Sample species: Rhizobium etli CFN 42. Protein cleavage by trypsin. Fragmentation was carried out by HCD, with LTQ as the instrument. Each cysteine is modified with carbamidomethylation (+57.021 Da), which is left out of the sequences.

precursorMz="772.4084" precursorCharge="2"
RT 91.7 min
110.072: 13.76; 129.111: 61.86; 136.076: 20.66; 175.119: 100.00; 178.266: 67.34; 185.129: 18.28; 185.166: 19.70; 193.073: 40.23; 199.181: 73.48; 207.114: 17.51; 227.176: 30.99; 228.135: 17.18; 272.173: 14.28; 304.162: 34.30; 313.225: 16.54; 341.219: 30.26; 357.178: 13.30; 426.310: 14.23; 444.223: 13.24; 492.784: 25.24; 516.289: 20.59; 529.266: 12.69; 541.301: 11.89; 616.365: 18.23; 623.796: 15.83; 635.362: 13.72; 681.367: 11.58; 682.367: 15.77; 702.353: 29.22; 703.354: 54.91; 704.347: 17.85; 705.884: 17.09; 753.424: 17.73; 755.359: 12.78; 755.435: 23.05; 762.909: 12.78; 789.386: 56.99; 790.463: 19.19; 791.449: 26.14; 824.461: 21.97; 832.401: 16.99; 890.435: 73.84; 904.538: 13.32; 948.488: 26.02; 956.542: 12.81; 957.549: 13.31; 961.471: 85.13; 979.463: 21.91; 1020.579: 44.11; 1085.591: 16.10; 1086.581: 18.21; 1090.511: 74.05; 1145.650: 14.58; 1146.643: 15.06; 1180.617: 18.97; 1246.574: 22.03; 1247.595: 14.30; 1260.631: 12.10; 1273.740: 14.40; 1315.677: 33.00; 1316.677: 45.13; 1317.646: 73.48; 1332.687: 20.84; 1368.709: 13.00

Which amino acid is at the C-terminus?
R, arginine.

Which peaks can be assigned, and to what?
y1 175.119; y5 516.289; y7 702.353; y8 789.386; y9 890.435; y10 961.471; y11 1090.511; y13 1260.631; y14 1317.646; b2 227.176; b4 341.219; b8 755.435; a2 199.181; a4 313.225; internal-LGG 228.135; internal-GGLE 357.178

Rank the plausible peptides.
LLGGLEATSGEGGQVR 0.99